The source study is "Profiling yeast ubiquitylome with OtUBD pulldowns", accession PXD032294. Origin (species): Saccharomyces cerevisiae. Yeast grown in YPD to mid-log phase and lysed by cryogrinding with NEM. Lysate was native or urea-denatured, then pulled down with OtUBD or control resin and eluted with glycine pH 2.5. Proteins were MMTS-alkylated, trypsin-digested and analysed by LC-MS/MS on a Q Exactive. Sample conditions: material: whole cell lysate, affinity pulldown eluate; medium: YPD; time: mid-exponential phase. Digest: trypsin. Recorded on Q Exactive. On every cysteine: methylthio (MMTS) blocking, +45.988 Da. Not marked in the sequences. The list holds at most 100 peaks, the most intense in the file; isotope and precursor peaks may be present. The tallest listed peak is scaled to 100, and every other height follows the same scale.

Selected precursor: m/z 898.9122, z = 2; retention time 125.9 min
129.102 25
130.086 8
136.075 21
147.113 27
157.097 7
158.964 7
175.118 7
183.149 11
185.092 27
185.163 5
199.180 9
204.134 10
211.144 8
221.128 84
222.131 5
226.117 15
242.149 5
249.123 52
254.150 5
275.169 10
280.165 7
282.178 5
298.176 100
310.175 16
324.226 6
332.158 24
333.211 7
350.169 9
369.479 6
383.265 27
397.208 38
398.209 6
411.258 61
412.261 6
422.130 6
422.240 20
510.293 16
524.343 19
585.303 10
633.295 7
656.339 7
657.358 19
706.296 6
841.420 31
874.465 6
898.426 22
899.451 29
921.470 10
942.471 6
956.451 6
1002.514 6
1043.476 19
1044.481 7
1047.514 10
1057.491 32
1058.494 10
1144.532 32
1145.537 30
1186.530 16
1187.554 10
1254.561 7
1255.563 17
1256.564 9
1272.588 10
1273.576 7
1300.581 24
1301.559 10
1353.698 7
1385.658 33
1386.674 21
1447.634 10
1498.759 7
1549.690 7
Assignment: TFTFNEDNGNFLSYK
Confidence: 99%
Mods: none
Theoretical neutral mass: 1795.8053 Da
Precursor mass error: +2.5 ppm
Share of listed intensity explained: 37%
Bonds covered: 11 of 14
Source protein: Protein OS-9 homolog (YOS9, Q99220)
Residues: 382-396
Neutral mass: 1795.810 Da
Residues whose order the peaks leave open: T1-F2, N8-N10
Peak identities: 129.10 y1-H2O, 130.09 y1-NH3, 136.08 immonium Y, 147.11 y1, 221.13 a2, 222.13 a2 13C, 249.12 b2, 310.18 y2, 332.16 b3-H2O, 350.17 b3, 397.21 y3, 398.21 y3 13C, 510.29 y4, 657.36 y5, 942.47 y8, 1057.49 y9, 1058.49 y9 13C, 1186.53 y10, 1300.58 y11, 1447.63 y12